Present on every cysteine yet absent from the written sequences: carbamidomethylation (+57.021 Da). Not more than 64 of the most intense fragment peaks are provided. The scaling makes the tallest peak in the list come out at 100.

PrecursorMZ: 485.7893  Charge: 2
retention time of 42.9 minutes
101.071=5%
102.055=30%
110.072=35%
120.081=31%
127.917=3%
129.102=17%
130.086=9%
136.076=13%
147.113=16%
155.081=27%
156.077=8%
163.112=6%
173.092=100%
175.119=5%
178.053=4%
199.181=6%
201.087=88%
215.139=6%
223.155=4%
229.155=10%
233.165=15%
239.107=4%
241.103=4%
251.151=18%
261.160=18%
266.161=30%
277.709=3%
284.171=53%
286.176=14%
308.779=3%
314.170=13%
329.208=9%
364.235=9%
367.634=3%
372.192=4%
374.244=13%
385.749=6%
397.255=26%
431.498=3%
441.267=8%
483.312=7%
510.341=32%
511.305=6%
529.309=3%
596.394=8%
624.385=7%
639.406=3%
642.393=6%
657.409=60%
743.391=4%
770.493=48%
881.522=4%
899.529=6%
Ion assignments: 147.113 [y1 +K], 284.171 [y2 +H], 397.255 [y3 +L], 510.341 [y4 +L], 657.409 [y5 +F], 329.208 [y5 2+], 770.493 [y6 +L], 385.749 [y6 2+], 899.529 [y7 +E], 201.087 [b2 +AE], 314.170 [b3 +L], 129.102 [y1-H2O], 130.086 [y1-NH3], 266.161 [y2-H2O], 881.522 [y7-H2O], 441.267 [y7-H2O 2+], 173.092 [a2], 286.176 [a3], 223.155 [int(LH-CO)], 233.165 [int(LF-CO)], 251.151 [int(LH)], 261.160 [int(LF)], 364.235 [int(LLH)], 374.244 [int(LFL)], 511.305 [int(FLLH)], 102.055 [E immonium], 110.072 [H immonium], 120.081 [F immonium]
Call: AELFLLHK (confidence 99%)
Formula: C47H75N11O11
Theoretical neutral mass: 969.5648 Da
Error: -0.7 ppm
Share of listed intensity explained: 82%
Cleavages seen: 7 of 7
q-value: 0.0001
Measured neutral mass: 969.564 Da

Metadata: The protease here was trypsin. Note that the data were acquired on Q Exactive with HCD fragmentation.